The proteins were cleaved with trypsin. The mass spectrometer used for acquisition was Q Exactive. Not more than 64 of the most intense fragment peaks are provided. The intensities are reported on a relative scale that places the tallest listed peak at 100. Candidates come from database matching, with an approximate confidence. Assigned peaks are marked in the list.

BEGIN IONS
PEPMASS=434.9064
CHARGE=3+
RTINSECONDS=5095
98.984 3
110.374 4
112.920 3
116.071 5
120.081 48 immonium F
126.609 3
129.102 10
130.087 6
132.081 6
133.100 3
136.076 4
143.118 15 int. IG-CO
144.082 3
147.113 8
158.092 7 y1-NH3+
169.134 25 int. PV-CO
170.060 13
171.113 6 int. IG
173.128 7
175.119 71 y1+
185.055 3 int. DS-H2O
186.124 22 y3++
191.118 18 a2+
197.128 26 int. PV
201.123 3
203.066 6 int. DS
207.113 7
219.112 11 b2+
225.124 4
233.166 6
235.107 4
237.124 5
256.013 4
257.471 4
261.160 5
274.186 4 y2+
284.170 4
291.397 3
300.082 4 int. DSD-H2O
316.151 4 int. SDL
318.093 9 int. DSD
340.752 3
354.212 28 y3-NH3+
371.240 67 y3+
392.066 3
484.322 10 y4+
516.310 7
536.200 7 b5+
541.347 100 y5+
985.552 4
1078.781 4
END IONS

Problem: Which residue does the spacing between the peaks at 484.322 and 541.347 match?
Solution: The interval measures 57.025 and matches glycine (G), residue mass 57.021.

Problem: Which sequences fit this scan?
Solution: FADSDLIGLPVR
Posterior probability: 0.99

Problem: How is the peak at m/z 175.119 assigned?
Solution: Identity of m/z 175.119: y1+ - the last residue (R), charge 1+.